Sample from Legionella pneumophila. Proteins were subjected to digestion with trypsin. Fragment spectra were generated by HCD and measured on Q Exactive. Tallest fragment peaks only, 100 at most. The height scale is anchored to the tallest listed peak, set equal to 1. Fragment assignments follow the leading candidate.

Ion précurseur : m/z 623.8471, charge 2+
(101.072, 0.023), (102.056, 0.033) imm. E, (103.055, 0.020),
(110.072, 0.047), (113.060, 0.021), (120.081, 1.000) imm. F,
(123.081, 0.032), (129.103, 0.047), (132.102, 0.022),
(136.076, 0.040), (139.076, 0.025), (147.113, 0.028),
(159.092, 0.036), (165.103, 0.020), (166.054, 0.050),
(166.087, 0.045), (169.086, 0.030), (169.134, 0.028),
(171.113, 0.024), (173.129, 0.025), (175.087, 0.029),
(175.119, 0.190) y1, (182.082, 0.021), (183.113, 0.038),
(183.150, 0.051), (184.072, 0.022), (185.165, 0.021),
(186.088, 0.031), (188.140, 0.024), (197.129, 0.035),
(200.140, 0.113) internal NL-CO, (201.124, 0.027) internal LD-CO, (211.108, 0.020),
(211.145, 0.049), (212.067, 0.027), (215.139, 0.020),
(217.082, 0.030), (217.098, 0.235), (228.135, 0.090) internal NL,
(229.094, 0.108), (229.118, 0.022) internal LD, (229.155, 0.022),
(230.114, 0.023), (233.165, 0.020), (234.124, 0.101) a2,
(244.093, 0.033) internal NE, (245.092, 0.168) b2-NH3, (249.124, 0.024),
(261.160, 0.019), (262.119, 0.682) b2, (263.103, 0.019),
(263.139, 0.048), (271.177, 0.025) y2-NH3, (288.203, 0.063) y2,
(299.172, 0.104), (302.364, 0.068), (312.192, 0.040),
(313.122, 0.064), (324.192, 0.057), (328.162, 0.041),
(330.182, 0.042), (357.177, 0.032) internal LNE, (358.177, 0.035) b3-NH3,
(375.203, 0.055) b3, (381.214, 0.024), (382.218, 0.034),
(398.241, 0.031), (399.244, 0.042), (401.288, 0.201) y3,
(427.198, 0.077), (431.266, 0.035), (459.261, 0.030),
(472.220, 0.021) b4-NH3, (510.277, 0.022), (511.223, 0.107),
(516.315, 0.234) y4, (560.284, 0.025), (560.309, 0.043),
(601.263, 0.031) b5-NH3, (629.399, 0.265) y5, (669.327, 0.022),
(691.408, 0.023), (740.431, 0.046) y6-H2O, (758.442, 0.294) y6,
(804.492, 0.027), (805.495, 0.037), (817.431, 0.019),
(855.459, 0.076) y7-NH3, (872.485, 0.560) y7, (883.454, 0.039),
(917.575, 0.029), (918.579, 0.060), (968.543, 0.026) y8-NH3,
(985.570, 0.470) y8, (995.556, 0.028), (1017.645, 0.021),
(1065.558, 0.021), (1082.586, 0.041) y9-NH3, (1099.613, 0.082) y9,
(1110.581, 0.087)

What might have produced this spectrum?
FNLNELDLIR 99%